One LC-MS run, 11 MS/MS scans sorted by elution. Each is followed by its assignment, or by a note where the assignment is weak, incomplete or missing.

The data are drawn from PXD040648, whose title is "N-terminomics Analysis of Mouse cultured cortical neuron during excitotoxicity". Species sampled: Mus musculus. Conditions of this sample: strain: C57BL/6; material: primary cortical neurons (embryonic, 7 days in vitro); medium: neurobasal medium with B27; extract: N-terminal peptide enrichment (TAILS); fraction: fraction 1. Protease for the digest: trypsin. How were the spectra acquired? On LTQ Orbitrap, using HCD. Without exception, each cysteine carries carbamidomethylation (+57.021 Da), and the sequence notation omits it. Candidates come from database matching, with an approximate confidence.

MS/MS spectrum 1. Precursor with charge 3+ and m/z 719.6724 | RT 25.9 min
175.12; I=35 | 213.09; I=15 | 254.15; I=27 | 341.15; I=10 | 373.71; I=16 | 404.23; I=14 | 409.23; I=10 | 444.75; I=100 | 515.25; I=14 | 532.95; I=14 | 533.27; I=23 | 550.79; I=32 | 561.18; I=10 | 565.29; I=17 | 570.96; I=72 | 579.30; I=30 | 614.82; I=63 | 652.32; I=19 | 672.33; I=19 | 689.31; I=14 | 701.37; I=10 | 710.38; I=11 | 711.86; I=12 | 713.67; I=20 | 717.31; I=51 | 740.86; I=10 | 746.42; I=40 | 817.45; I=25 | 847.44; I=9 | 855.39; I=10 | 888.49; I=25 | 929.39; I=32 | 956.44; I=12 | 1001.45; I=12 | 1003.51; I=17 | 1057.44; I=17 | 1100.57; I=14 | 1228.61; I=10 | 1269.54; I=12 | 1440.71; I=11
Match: SDEDNK[Dimethyl]PDAGPDAAGK[Dimethyl]ESAAR (probable, 90%)
Chemical formula: C87H141N27O37
Backbone bonds with an ion: 15 of 20
Protein's organism: Mus musculus
What each peak is:
- 175.12: y1
- 404.23: y4
- 533.27: y5
- 746.42: y7
- 373.71: y7^2
- 817.45: y8
- 409.23: y8^2
- 888.49: y9
- 444.75: y9^2
- 1003.51: y10
- 1100.57: y11
- 550.79: y11^2
- 579.30: y12^2
- 1228.61: y13
- 614.82: y13^2
- 672.33: y14^2
- 1440.71: y15
- 652.32: y19^3
- 561.18: b5
- 717.31: b6
- 929.39: b8
- 1057.44: b10
- 1269.54: b12
- 956.44: b19^2
- 515.25: y5-18
- 711.86: y15-18^2
- 847.44: y17-17^2
- 689.31: a6
- 713.67: parent-18^3
- 213.09: int. PD
- 341.15: int. PDAG

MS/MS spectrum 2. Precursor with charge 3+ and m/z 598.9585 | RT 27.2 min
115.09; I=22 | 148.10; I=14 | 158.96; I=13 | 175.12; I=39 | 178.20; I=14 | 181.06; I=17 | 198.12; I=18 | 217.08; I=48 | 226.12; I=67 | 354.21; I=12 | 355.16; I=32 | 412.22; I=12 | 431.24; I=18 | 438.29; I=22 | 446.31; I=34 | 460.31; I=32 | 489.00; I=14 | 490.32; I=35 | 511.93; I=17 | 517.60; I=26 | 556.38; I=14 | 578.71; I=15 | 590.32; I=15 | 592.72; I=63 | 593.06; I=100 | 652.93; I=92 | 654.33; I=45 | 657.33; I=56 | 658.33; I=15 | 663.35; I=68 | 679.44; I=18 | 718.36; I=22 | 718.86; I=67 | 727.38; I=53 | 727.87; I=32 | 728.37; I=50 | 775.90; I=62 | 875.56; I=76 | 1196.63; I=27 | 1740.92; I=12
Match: DEPQEPTNK[Dimethyl]APEQQR (probable, 85%); alternatively anything else (unlikely, 15%)
Chemical formula: C74H119N23O29
Backbone bonds with an ion: 8 of 14
Protein's organism: Mus musculus
What each peak is:
- 175.12: y1
- 431.24: y3
- 657.33: y5
- 728.37: y6
- 1196.63: y10
- 663.35: y11^2
- 727.38: y12^2
- 775.90: y13^2
- 517.60: y13^3
- 590.32: y10-17^2
- 654.33: y11-18^2
- 718.36: y12-18^2
- 718.86: y12-17^2
- 217.08: a2
- 198.12: int. PQ-28
- 226.12: int. PQ
- 355.16: int. EPQ

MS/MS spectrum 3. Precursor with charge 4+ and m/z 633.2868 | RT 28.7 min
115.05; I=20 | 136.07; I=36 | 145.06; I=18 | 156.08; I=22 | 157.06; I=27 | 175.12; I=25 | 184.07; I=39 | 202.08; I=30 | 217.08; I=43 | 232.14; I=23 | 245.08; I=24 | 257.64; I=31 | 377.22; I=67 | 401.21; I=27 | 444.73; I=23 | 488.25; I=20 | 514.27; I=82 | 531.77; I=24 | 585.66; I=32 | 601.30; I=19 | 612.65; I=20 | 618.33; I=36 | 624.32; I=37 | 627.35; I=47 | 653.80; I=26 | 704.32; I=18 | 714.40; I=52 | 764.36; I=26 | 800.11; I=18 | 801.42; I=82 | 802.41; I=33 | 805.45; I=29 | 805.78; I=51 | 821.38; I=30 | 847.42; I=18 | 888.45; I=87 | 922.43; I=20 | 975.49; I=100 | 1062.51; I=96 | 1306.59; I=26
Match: unknown

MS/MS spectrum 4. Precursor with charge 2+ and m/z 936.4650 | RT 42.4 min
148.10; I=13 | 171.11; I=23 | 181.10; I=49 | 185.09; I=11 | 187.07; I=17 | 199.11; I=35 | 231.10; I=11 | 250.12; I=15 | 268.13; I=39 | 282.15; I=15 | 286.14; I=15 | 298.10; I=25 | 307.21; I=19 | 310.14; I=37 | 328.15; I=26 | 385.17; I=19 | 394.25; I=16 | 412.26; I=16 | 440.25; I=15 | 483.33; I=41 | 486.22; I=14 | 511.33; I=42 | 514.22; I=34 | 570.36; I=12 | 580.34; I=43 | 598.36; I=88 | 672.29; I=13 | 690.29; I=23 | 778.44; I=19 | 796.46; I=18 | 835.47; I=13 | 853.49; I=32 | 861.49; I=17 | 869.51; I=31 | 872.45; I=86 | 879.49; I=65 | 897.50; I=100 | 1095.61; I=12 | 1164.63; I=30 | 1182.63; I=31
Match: K[Dimethyl]PASVSPTTPTSPTEGEAS (unlikely, 35%); alternatively anything else (likely, 65%)
What each peak is:
- 690.29: y7
- 412.26: b4
- 511.33: b5
- 598.36: b6
- 796.46: b8
- 897.50: b9
- 1095.61: b11
- 1182.63: b12
- 672.29: y7-18
- 307.21: b3-18
- 394.25: b4-18
- 580.34: b6-18
- 778.44: b8-18
- 879.49: b9-18
- 440.25: b9-18^2
- 1164.63: b12-18
- 483.33: a5
- 570.36: a6
- 869.51: a9
- 171.11: int. PT-28
- 181.10: int. PT-18
- 185.09: int. SP
- 187.07: int. EG
- 199.11: int. PT
- 231.10: int. TE
- 268.13: int. SPT-18
- 286.14: int. SPT
- 310.14: int. PTE-18
- 328.15: int. PTE
- 385.17: int. PTEG
- 514.22: int. PTEGE

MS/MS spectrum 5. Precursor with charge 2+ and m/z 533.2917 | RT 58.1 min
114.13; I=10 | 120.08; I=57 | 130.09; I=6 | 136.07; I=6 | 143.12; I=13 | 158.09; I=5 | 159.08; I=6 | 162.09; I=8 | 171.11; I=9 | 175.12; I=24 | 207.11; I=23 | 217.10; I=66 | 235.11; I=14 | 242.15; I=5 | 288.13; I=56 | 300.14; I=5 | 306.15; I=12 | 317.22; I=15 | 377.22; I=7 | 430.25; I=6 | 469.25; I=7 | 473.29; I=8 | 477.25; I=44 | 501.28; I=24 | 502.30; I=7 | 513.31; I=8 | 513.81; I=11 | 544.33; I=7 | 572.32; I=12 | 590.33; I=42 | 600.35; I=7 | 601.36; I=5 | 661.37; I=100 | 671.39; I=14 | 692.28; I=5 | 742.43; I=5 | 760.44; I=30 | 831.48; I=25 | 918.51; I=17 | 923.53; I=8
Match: FSAVALCK[Dimethyl]AA (likely, 80%); alternatively anything else (unlikely, 20%)
What each peak is:
- 317.22: y3
- 477.25: y4
- 590.33: y5
- 661.37: y6
- 760.44: y7
- 831.48: y8
- 918.51: y9
- 235.11: b2
- 306.15: b3
- 217.10: b2-18
- 288.13: b3-18
- 207.11: a2
- 143.12: int. AV-28
- 159.08: int. SA
- 171.11: int. AV
- 242.15: int. AVA
- 430.25: int. LCK[Dimethyl]
- 501.28: int. ALCK[Dimethyl]
- 120.08: immonium F

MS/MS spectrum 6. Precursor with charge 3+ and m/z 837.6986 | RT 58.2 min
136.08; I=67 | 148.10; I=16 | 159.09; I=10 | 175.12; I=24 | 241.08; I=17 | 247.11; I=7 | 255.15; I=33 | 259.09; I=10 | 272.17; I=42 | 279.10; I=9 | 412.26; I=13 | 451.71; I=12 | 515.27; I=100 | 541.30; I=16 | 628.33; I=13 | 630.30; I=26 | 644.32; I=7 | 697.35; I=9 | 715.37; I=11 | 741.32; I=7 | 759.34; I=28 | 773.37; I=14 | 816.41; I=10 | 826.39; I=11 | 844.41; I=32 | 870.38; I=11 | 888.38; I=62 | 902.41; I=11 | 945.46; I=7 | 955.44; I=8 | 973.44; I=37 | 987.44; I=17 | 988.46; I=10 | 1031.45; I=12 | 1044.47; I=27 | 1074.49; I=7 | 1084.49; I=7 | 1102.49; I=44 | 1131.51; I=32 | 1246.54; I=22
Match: APSK[Dimethyl]ESSEEEYDSGVEEDGWPR (probable, 85%); alternatively anything else (unlikely, 15%)
Chemical formula: C106H155N27O44
Backbone bonds with an ion: 17 of 21
Protein's organism: Mus musculus
What each peak is:
- 175.12: y1
- 272.17: y2
- 515.27: y4
- 630.30: y5
- 759.34: y6
- 888.38: y7
- 987.44: y8
- 1044.47: y9
- 1131.51: y10
- 1246.54: y11
- 412.26: b4
- 541.30: b5
- 628.33: b6
- 715.37: b7
- 844.41: b8
- 973.44: b9
- 1102.49: b10
- 255.15: y2-17
- 870.38: y7-18
- 697.35: b7-18
- 826.39: b8-18
- 955.44: b9-18
- 816.41: a8
- 945.46: a9
- 1074.49: a10
- 241.08: int. EE-18
- 259.09: int. EE
- 279.10: int. YD
- 644.32: int. PSK[Dimethyl]ESS
- 136.08: immonium Y
- 159.09: immonium W

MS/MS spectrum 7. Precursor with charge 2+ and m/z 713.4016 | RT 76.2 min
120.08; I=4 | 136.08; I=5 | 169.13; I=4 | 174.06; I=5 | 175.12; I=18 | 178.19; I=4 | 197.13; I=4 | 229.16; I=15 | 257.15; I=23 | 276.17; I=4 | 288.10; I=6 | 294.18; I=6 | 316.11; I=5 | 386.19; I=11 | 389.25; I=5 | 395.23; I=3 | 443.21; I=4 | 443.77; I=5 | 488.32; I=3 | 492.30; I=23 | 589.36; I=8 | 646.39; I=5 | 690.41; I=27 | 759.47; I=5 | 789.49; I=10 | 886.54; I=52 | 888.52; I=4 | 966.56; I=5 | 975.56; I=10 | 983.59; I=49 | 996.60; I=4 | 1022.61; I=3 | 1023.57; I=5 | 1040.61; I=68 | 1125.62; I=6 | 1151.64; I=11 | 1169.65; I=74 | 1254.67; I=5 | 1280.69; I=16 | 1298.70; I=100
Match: LE[Methyl]EGPPVTTVLTR (possible, 50%); alternatively anything else (possible, 50%)
What each peak is:
- 175.12: y1
- 276.17: y2
- 389.25: y3
- 488.32: y4
- 589.36: y5
- 690.41: y6
- 789.49: y7
- 886.54: y8
- 443.77: y8^2
- 983.59: y9
- 492.30: y9^2
- 1040.61: y10
- 1169.65: y11
- 257.15: b2
- 386.19: b3
- 443.21: b4
- 966.56: y9-17
- 1022.61: y10-18
- 1023.57: y10-17
- 1151.64: y11-18
- 229.16: a2
- 169.13: int. PV-28
- 197.13: int. PV
- 294.18: int. PPV
- 395.23: int. PPVT

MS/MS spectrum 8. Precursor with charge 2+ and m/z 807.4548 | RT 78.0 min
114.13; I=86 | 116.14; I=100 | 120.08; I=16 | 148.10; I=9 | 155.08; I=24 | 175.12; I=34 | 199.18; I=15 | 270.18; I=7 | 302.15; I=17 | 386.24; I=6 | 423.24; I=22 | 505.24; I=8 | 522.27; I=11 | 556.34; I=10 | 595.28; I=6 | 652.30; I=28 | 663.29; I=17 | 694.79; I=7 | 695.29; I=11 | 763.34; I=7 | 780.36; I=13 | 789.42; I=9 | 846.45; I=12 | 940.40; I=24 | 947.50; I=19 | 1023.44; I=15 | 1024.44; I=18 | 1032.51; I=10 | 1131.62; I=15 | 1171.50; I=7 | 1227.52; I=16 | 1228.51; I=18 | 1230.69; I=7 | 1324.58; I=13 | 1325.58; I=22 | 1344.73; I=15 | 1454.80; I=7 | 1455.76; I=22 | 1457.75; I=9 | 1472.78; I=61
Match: [Dimethyl]-LQNVAITGPAVPYSR (probable, 90%)
Chemical formula: C73H120N20O21
Backbone bonds with an ion: 9 of 14
Protein's organism: Mus musculus
What each peak is:
- 175.12: y1
- 522.27: y4
- 789.42: y7
- 846.45: y8
- 947.50: y9
- 1131.62: y11
- 1230.69: y12
- 1344.73: y13
- 1472.78: y14
- 270.18: b2
- 505.24: y4-17
- 1455.76: y14-17
- 114.13: a1
- 155.08: int. GP

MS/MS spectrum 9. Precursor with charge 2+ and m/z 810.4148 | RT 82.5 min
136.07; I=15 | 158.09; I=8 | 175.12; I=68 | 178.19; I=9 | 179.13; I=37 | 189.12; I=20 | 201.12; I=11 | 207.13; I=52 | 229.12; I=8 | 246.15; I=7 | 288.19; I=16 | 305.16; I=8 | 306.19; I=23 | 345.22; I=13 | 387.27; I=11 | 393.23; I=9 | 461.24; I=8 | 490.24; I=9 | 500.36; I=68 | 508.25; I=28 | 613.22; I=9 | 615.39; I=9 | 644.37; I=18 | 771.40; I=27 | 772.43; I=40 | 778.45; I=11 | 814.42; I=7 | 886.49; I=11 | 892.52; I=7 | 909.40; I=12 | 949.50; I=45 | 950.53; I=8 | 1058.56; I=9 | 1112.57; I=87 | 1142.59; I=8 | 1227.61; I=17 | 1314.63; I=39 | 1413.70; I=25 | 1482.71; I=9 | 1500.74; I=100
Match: [Dimethyl:2H(4)]-SSVSDYGNYDIIVR (probable, 90%)
Chemical formula: C71H106[2H]4N18O25
Backbone bonds with an ion: 11 of 13
Protein's organism: Mus musculus
What each peak is:
- 175.12: y1
- 387.27: y3
- 500.36: y4
- 615.39: y5
- 778.45: y6
- 949.50: y8
- 1112.57: y9
- 1227.61: y10
- 1314.63: y11
- 1413.70: y12
- 1500.74: y13
- 207.13: b2
- 306.19: b3
- 393.23: b4
- 508.25: b5
- 158.09: y1-17
- 1482.71: y13-18
- 189.12: b2-18
- 288.19: b3-18
- 490.24: b5-18
- 179.13: a2
- 201.12: int. DI-28
- 229.12: int. DI
- 136.07: immonium Y

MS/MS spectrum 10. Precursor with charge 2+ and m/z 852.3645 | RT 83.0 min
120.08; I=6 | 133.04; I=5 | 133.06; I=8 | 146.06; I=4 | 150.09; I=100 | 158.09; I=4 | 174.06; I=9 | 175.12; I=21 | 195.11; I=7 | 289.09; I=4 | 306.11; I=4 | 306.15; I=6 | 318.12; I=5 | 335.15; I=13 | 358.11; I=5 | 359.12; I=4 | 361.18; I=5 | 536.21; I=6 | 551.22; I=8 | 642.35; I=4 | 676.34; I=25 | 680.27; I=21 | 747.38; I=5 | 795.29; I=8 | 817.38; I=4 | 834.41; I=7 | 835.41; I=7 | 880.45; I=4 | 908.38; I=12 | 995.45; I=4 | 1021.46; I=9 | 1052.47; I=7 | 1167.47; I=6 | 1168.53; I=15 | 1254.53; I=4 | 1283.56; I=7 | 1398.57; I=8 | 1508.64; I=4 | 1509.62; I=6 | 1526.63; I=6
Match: not identified

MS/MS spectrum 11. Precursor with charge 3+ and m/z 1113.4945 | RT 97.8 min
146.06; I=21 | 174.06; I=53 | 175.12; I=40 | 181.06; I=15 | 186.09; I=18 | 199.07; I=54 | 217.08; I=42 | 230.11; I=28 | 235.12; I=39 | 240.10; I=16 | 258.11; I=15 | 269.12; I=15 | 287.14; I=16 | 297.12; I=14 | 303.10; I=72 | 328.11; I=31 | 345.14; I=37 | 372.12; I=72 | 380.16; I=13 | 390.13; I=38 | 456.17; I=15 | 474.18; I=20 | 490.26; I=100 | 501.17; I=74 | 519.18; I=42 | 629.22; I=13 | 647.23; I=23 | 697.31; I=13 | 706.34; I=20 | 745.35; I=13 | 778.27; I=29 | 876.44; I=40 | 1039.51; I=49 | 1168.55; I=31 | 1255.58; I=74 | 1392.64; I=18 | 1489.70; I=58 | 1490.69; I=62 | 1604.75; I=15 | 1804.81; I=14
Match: unknown